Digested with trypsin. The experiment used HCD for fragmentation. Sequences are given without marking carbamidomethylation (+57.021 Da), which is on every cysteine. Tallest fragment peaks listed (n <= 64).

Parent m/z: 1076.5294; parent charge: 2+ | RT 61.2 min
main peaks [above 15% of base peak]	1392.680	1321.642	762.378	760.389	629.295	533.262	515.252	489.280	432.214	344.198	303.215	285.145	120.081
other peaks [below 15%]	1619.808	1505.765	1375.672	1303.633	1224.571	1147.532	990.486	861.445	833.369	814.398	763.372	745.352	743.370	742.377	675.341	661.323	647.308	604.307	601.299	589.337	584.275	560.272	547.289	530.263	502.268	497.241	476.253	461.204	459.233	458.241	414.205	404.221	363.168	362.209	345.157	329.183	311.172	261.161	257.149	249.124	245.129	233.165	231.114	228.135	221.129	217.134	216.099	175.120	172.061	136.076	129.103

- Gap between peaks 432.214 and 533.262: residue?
  Spacing 101.048 -> threonine (T), residue mass 101.048.

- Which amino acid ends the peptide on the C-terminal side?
  R (arginine).

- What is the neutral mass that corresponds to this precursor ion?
  2151.044 Da = 2 × (m/z − 1.00728).

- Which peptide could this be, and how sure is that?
  (ac)-EIFTNLAPFSEVSADGEKR (99%)

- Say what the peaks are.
  175.120 is y1, 303.215 is y2, 489.280 is y4, 604.307 is y5, 675.341 is y6, 762.378 is y7, 861.445 is y8, 990.486 is y9, 1321.642 is y12, 661.323 is y12^2, 1392.680 is y13, 1505.765 is y14, 1619.808 is y15, 172.061 is b1, 285.145 is b2, 432.214 is b3, 533.262 is b4, 647.308 is b5, 760.389 is b6, 745.352 is y7-17, 530.263 is y10-18^2, 1303.633 is y12-18, 414.205 is b3-18, 515.252 is b4-18, 629.295 is b5-18, 742.377 is b6-18, 743.370 is b6-17, 814.398 is b7-17, 257.149 is a2, 404.221 is a3, 216.099 is TN internal, 217.134 is PF-28 internal, 221.129 is FT-28 internal, 228.135 is NL internal, 231.114 is FT-18 internal, 233.165 is IF-28 internal, 245.129 is PF internal, 249.124 is FT internal, 261.161 is IF internal, 311.172 is TNL-18 internal, 329.183 is TNL internal, 344.198 is IFT-18 internal, 345.157 is FTN-18 internal, 362.209 is IFT internal, 363.168 is FTN internal, 461.204 is PFSE internal, 476.253 is IFTN internal, 560.272 is PFSEV internal, 120.081 is imm(F)

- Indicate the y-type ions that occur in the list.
  y1, y2, y4, y5, y6, y7, y8, y9, y12, y13, y14 and y15.